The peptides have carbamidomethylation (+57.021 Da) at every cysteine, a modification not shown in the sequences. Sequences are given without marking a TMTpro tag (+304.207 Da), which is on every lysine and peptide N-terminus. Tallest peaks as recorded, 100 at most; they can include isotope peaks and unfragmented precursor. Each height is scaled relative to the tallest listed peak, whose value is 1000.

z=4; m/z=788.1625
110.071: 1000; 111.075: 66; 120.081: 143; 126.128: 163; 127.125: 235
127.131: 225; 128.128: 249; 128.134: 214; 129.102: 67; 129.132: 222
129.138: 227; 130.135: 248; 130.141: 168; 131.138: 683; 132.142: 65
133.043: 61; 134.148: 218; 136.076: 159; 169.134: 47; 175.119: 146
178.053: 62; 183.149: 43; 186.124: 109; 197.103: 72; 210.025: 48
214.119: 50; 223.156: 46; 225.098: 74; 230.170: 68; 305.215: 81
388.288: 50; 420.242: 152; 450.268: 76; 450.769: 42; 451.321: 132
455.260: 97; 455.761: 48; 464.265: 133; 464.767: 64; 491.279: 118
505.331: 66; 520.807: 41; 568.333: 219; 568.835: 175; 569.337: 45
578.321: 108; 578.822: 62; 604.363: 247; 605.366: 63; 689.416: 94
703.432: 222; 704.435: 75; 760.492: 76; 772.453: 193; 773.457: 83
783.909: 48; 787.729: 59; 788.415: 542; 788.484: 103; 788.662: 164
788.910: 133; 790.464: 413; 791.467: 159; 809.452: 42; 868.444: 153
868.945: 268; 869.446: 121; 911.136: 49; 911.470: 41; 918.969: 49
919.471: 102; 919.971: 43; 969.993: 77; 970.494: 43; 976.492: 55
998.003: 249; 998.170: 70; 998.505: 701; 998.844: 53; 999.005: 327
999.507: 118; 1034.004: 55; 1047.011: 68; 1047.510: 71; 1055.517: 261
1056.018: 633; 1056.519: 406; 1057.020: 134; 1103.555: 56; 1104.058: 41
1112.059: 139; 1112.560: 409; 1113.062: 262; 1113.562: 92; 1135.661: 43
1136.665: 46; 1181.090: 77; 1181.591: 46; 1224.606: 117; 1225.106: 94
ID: N(+0.98)ALVSHLDGTTPVCEDIGRSLLTYGR
Assignment confidence: 99%
Modifications: deamidation on N1
Molecular formula: C129[13C]7H222N36[15N]2O45S
Mass error: +1.9 ppm
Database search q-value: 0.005
Observed mass: 3148.621 Da
Order not fixed by the main ion series: G9-T10, P12-D16, I17-R19, S20-G25
Annotation: {"110.071": "immonium H", "131.138": "tag reporter", "1056.018": "b17-17^2", "790.464": "b5", "1056.519": "b17-17^2 13C", "868.945": "y15^2 13C", "1055.517": "y19^2", "998.003": "y18^2", "128.128": "tag reporter", "130.135": "tag reporter", "604.363": "b3", "127.125": "tag reporter", "129.138": "tag reporter", "127.131": "tag reporter", "703.432": "b4", "129.132": "tag reporter", "568.333": "y10^2", "134.148": "tag reporter", "128.134": "tag reporter", "772.453": "b5-18", "568.835": "y10^2 13C", "130.141": "tag reporter", "126.128": "tag reporter", "791.467": "b5 13C", "136.076": "immonium Y", "868.444": "y15^2", "420.242": "b1", "175.119": "y1", "1112.059": "y20^2", "1057.020": "b17-17^2 13C2", "464.265": "b6^2", "869.446": "y15^2 13C2", "491.279": "b2", "578.321": "b8^2", "919.471": "y16^2 13C", "455.260": "b6-18^2", "773.457": "b5-18 13C", "305.215": "cleaved tag", "704.435": "b4 13C", "225.098": "SH internal", "197.103": "SH-28 internal", "1047.510": "y19-17^2 13C", "1047.011": "y19-17^2", "111.075": "immonium H 13C", "132.142": "tag reporter", "464.767": "b6^2 13C", "605.366": "b3 13C", "578.822": "b8^2 13C", "133.043": "immonium C(cam)", "1103.555": "y20-17^2", "918.969": "y16^2", "455.761": "b6-18^2 13C", "783.909": "parent-17^4", "1136.665": "y10 13C", "569.337": "y10^2 13C2", "1135.661": "y10", "919.971": "y16^2 13C2", "809.452": "y7", "520.807": "b7^2", "1104.058": "y20-17^2 13C"}

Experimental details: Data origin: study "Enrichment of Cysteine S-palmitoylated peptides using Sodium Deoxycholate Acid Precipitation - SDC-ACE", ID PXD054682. Species in the dataset: Acyrthosiphon pisum and Mus musculus. The sample: material: tissue membrane protein fraction (pooled TMT mix of six tissues); tmt channels: kidney, heart, brain, liver, brown adipose tissue, white adipose tissue (2 replicates each), tissue mixture; extract: SDC-ACE enriched de-palmitoylated peptides; method: TMTpro labelling, high pH RP fractionation, Orbitrap Exploris 480, HCD; fraction: high pH fraction 05. Digestion enzyme: trypsin. The method of fragmentation was HCD.